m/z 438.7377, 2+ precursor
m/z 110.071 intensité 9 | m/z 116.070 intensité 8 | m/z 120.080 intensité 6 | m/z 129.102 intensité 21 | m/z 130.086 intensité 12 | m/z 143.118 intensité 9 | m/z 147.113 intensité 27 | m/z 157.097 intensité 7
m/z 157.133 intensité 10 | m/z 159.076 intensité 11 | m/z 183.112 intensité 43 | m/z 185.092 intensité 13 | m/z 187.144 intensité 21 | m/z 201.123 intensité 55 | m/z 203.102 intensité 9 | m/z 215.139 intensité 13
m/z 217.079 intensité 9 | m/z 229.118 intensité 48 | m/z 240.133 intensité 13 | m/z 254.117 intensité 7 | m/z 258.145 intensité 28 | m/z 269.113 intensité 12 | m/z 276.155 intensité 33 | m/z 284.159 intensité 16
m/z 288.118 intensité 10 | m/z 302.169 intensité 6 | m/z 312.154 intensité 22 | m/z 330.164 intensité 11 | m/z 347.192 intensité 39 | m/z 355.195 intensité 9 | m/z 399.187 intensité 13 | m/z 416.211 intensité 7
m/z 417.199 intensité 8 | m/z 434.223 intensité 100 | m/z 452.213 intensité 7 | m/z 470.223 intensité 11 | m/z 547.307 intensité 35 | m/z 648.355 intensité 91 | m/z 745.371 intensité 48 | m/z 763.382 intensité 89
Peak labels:
434.223	y4
648.355	y6
763.382	y7
201.123	a2
229.118	b2
745.371	y7-H2O
347.192	y3
547.307	y5
276.155	y2
258.145	y2-H2O
147.113	y1
312.154	b3-H2O
129.102	y1-H2O
187.144	int(TL-CO)
215.139	int(TL)
130.086	y1-NH3
330.164	b3
159.076	int(SA)
288.118	int(SAE)
417.199	y4-NH3
416.211	y4-H2O
302.169	a3
Peptide call: LDTLSAEK
Match confidence: confident, 99%
PTMs: none
Chemical formula: C37H65N9O15
Share of listed intensity explained: 78%
Backbone bonds with an ion: 7 of 7
Neutral mass: 875.461 Da
Order taken from the database: none

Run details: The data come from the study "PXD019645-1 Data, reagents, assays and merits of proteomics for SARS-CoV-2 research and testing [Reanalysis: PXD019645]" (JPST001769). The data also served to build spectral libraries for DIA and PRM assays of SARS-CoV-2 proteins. Enzyme used for proteolysis: trypsin. Acquisition was done on Orbitrap Fusion Lumos.